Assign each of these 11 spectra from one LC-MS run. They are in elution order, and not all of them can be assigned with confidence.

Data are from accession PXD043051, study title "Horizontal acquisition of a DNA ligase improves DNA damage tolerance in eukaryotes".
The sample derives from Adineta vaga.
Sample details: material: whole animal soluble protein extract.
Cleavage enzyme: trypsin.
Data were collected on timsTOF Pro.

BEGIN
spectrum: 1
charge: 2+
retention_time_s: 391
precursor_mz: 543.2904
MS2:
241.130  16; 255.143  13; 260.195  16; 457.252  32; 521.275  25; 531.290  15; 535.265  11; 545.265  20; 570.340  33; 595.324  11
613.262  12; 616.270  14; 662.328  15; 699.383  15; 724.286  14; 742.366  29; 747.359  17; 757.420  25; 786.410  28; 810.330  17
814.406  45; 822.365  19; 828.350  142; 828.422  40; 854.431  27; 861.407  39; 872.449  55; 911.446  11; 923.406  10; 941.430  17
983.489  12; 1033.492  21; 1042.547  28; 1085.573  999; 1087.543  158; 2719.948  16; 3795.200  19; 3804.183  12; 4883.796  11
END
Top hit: TREELGGAPR
Confidence in the match: 0.90
Peak annotations:
m/z 241.130: b2-NH3
m/z 255.143: y2-NH3
m/z 457.252: y5
m/z 570.340: y6
m/z 699.383: y7
m/z 786.410: a8
m/z 814.406: b8
m/z 828.422: y8
m/z 911.446: b9
m/z 1085.573: prec

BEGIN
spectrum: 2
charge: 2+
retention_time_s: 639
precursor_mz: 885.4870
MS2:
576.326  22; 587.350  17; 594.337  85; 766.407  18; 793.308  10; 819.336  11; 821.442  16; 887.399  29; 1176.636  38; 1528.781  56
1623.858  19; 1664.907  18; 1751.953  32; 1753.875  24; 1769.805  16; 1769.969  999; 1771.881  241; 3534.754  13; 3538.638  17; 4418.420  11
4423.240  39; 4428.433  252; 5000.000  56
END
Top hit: IKHNTPPPEENPLRK
Confidence in the match: 0.60
Peak annotations:
m/z 576.326: b5-H2O
m/z 594.337: b5
m/z 1176.636: y10
m/z 1528.781: y13
m/z 1623.858: b14
m/z 1769.969: prec

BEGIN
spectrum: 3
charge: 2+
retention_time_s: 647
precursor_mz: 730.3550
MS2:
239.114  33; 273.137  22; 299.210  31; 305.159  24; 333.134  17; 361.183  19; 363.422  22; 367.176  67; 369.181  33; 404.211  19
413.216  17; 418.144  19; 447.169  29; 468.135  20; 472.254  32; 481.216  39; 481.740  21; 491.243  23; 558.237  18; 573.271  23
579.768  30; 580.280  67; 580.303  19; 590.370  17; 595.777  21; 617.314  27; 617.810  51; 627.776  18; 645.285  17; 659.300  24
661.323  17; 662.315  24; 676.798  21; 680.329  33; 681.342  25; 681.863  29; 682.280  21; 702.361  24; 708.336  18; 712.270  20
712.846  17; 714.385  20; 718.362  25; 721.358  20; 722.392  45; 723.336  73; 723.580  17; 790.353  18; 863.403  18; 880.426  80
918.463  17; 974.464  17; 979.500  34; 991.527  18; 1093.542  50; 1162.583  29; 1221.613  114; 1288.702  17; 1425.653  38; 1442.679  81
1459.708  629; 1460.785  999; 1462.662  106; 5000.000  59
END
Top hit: THQNVYNISNNR
Confidence in the match: 0.90
Peak annotations:
m/z 239.114: b2
m/z 367.176: b3
m/z 481.216: b4
m/z 481.740: y8-NH3++
m/z 580.280: b5
m/z 721.358: prec-H2O++
m/z 863.403: y7-NH3
m/z 880.426: y7
m/z 979.500: y8
m/z 1093.542: y9
m/z 1221.613: y10
m/z 1459.708: prec

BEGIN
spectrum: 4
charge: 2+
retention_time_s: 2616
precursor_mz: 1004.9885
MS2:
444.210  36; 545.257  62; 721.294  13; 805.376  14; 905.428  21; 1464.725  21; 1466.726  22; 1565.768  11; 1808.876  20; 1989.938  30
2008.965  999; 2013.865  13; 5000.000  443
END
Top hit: AEDKTPYTVVALQEC(+57.02)ER
Confidence in the match: 0.90
Peak annotations:
m/z 444.210: b4
m/z 545.257: b5
m/z 721.294: y5
m/z 805.376: b7
m/z 905.428: y7
m/z 1464.725: y12
m/z 1565.768: y13
m/z 1808.876: y15
m/z 2008.965: prec

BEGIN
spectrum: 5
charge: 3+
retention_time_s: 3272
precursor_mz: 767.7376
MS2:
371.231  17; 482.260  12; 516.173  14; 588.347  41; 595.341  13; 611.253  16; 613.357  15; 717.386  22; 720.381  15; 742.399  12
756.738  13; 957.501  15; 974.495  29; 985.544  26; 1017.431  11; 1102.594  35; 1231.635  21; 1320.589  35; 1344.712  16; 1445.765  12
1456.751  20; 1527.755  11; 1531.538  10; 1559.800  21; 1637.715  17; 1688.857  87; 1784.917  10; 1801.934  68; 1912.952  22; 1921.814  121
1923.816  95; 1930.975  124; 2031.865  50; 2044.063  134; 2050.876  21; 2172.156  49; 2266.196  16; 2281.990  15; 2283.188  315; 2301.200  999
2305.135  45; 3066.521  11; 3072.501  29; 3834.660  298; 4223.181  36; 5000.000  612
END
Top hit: EKIELENTLEKEQESLVNR
Confidence in the match: 0.99
Peak annotations:
m/z 371.231: b3
m/z 482.260: b4-H2O
m/z 588.347: y5
m/z 595.341: b5-H2O
m/z 613.357: b5
m/z 717.386: y6
m/z 742.399: b6
m/z 957.501: b8
m/z 974.495: y8
m/z 1102.594: y9
m/z 1231.635: y10
m/z 1344.712: y11
m/z 1445.765: y12
m/z 1456.751: b12
m/z 1559.800: y13
m/z 1688.857: y14
m/z 1784.917: y15-NH3
m/z 1801.934: y15
m/z 1912.952: y16-H2O
m/z 1930.975: y16
m/z 2044.063: y17
m/z 2172.156: y18
m/z 2301.200: prec

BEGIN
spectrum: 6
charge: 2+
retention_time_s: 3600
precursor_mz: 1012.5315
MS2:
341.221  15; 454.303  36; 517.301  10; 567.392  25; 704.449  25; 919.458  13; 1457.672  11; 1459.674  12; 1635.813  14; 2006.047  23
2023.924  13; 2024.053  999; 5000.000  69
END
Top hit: NLILIHGTQDC(+57.02)IEQLEK
Confidence in the match: 0.90
Peak annotations:
m/z 341.221: b3
m/z 454.303: b4
m/z 517.301: y4
m/z 567.392: b5
m/z 704.449: b6
m/z 919.458: y7
m/z 1457.672: y12
m/z 1635.813: b14
m/z 2024.053: prec

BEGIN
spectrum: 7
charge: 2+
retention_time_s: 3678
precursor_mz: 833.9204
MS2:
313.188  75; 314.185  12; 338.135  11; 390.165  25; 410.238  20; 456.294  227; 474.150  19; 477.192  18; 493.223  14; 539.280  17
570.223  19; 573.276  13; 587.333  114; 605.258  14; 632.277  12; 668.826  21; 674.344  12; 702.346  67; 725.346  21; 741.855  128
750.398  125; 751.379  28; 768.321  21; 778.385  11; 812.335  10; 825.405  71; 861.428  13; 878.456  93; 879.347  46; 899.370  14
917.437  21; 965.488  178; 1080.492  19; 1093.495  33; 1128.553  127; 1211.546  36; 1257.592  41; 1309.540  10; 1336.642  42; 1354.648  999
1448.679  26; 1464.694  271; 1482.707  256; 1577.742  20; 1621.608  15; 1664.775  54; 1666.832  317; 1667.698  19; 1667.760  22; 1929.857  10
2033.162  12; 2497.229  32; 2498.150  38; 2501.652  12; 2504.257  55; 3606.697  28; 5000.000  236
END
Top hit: LAQPEYSQYMPALR
Confidence in the match: 0.99
Peak annotations:
m/z 313.188: b3
m/z 390.165: int(PEY)
m/z 410.238: b4
m/z 456.294: y4
m/z 539.280: b5
m/z 587.333: y5
m/z 605.258: int(PEYSQ)
m/z 668.826: y11-H2O++
m/z 702.346: b6
m/z 741.855: y12++
m/z 750.398: y6
m/z 768.321: int(PEYSQY)
m/z 825.405: prec-NH3++
m/z 861.428: y7-NH3
m/z 878.456: y7
m/z 917.437: b8
m/z 965.488: y8
m/z 1080.492: b9
m/z 1128.553: y9
m/z 1211.546: b10
m/z 1257.592: y10
m/z 1336.642: y11-H2O
m/z 1354.648: y11
m/z 1464.694: y12-H2O
m/z 1482.707: y12
m/z 1666.832: prec

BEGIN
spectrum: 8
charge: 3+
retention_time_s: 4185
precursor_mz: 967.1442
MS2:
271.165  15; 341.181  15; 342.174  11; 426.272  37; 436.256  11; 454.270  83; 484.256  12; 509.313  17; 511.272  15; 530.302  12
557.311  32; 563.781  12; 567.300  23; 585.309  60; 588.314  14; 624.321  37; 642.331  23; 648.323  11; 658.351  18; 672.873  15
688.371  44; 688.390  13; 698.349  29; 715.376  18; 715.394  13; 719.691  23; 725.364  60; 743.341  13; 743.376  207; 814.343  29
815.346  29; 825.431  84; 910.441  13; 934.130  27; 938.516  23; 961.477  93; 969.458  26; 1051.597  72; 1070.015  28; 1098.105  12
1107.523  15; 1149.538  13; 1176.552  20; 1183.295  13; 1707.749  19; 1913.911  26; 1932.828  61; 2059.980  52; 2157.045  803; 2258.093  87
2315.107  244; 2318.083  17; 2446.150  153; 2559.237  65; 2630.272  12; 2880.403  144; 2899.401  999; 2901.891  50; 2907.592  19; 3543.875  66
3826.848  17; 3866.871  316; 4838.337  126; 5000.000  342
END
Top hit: TPAALMGTPPGMSQSEYELIHSAQVQR
Confidence in the match: 0.90
Peak annotations:
m/z 341.181: b4
m/z 426.272: a5
m/z 436.256: b5-H2O
m/z 454.270: b5
m/z 484.256: int(PAALM)
m/z 530.302: y4
m/z 557.311: a6
m/z 567.300: b6-H2O
m/z 585.309: b6
m/z 624.321: b7-H2O
m/z 642.331: b7
m/z 688.371: y6
m/z 715.376: a8
m/z 725.364: b8-H2O
m/z 743.376: b8
m/z 825.431: y7
m/z 938.516: y8
m/z 961.477: prec-NH3+++
m/z 1051.597: y9
m/z 1070.015: y19-H2O++
m/z 1107.523: b12-H2O
m/z 1149.538: y21-NH3++
m/z 1176.552: b23-H2O++
m/z 2059.980: y18
m/z 2157.045: y19
m/z 2258.093: y20
m/z 2315.107: y21
m/z 2446.150: y22
m/z 2559.237: y23
m/z 2630.272: y24
m/z 2899.401: prec

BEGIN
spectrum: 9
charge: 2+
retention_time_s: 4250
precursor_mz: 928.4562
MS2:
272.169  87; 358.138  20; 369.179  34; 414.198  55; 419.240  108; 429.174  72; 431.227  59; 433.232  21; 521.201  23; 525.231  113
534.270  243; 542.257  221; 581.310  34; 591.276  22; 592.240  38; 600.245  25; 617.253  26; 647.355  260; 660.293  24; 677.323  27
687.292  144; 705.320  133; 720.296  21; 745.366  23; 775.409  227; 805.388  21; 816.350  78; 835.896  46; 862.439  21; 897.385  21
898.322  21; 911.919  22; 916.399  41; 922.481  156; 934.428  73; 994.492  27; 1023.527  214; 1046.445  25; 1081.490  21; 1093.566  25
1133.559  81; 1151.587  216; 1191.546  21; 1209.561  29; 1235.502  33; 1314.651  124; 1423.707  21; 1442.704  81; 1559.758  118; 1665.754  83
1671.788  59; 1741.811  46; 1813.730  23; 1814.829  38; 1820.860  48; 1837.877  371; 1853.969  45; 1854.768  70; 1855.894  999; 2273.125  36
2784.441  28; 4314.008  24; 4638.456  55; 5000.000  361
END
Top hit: LADNQYQTFQIDFPR
Confidence in the match: 0.99
Peak annotations:
m/z 272.169: y2
m/z 358.138: int(DNQ)
m/z 414.198: b4
m/z 419.240: y3
m/z 429.174: int(ADNQ)
m/z 521.201: int(DNQY)
m/z 525.231: b5-NH3
m/z 534.270: y4
m/z 542.257: b5
m/z 647.355: y5
m/z 677.323: a6
m/z 705.320: b6
m/z 775.409: y6
m/z 816.350: b7-NH3
m/z 922.481: y7
m/z 934.428: b8
m/z 1023.527: y8
m/z 1081.490: b9
m/z 1133.559: y9-H2O
m/z 1151.587: y9
m/z 1191.546: b10-H2O
m/z 1209.561: b10
m/z 1314.651: y10
m/z 1442.704: y11
m/z 1671.788: y13
m/z 1855.894: prec

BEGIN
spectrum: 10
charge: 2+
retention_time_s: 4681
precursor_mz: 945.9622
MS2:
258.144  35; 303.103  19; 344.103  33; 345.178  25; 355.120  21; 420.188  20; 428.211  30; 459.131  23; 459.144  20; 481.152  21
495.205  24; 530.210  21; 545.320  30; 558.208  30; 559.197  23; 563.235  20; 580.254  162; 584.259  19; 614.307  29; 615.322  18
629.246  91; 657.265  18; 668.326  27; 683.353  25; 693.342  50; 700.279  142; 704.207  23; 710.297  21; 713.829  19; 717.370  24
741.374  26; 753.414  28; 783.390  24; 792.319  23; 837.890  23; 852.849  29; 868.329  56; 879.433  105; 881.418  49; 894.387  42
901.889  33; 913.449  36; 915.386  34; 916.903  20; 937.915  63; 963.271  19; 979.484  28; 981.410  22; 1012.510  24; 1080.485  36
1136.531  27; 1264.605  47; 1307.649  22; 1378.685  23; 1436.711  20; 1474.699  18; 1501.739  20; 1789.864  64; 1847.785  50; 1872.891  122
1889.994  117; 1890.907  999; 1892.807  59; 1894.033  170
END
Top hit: TPEQGADTLVWLC(+57.02)C(+57.02)LK
Confidence in the match: 0.90
Peak annotations:
m/z 563.235: y4-NH3
m/z 580.254: y4
m/z 584.259: b6
m/z 693.342: y5
m/z 837.890: y14-H2O++
m/z 879.433: y6
m/z 1012.510: b10
m/z 1307.649: y10
m/z 1378.685: y11
m/z 1789.864: y15
m/z 1890.907: prec

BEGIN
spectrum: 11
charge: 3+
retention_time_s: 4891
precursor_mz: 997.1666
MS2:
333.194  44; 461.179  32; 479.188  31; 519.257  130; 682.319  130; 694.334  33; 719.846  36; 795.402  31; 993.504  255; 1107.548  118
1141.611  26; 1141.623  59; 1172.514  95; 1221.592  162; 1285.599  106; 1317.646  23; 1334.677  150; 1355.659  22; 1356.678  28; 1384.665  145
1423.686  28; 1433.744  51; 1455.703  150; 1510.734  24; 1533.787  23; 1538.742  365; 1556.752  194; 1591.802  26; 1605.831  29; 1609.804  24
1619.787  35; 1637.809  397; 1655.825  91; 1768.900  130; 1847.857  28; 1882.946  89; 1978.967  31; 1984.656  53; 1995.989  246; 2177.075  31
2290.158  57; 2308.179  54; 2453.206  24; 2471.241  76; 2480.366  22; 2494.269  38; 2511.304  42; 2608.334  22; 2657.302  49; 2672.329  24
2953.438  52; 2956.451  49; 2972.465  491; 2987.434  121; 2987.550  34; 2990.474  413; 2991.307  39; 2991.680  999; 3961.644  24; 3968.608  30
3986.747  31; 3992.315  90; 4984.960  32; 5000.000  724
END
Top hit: NYSNPPAHGAYIVSTVLNNPTLFGEWK
Confidence in the match: 0.90
Peak annotations:
m/z 333.194: y2
m/z 461.179: b4-H2O
m/z 479.188: b4
m/z 519.257: y4
m/z 1172.514: b11
m/z 1285.599: b12
m/z 1356.678: a13
m/z 1384.665: b13
m/z 1605.831: y14
m/z 2471.241: b23
m/z 2494.269: y23-NH3
m/z 2511.304: y23
m/z 2608.334: y24-NH3
m/z 2657.302: b25